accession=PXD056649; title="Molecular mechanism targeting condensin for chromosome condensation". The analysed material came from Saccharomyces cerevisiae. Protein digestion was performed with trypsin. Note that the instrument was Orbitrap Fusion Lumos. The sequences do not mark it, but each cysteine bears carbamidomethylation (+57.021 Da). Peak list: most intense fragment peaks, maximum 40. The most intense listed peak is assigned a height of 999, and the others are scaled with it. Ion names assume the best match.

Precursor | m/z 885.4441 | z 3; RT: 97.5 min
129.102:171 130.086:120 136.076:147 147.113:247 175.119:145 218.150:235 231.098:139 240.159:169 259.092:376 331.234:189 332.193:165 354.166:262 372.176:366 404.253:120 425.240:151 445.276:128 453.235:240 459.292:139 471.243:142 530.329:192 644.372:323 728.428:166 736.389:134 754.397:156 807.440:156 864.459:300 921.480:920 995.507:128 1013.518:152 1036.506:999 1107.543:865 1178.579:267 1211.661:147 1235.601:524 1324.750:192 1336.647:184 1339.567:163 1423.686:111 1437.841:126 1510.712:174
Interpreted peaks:
ion	m/z
y10	1036.506
y9	921.480
y11	1107.543
y13	1235.601
b2	259.092
b3	372.176
y6	644.372
y8	864.459
y12	1178.579
b3-H2O	354.166
y1	147.113
b4-H2O	453.235
y2	218.150
y5	530.329
y3	331.234
y14	1336.647
y16	1510.712
y1-H2O	129.102
y7	807.440
b7-H2O	754.397
b10-H2O	1013.518
imm(Y)	136.076
b4	471.243
a2	231.098
y4	459.292
y1-NH3	130.086
y15	1423.686
Top hit: EELVSTLTTGISSTGAADGGYNAQLAK
Match confidence: 99%
Formula: C112H184N30O44
Monoisotopic mass: 2653.3083 Da
Explained intensity: 81%
Cleavages seen: 19 of 26
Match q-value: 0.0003